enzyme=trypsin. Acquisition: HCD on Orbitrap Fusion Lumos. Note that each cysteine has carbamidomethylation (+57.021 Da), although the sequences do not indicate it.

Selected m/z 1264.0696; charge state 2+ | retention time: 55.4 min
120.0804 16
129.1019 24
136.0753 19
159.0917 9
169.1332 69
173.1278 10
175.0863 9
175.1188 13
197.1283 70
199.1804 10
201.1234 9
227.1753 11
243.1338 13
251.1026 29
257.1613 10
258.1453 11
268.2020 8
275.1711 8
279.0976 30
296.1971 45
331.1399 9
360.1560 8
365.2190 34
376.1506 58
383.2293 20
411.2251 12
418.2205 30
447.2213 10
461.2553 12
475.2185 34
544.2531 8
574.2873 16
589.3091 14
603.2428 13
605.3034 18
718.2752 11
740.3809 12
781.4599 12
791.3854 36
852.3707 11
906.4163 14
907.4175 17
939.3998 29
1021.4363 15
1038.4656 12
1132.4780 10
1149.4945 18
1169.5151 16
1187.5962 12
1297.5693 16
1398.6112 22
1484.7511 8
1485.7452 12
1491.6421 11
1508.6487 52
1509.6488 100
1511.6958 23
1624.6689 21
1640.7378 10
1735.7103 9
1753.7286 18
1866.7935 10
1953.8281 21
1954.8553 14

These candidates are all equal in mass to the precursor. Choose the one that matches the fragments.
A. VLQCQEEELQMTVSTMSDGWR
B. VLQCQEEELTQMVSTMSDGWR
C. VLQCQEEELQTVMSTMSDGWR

(B)

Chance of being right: 99%
Labelled peaks: 159.09 imm W; 175.12 y1; 418.22 y3; 852.37 y7; 939.40 y8; 1021.44 y9-NH3; 1038.47 y9; 1169.52 y10; 1297.57 y11; 1398.61 y12; 1511.70 y13; 1640.74 y14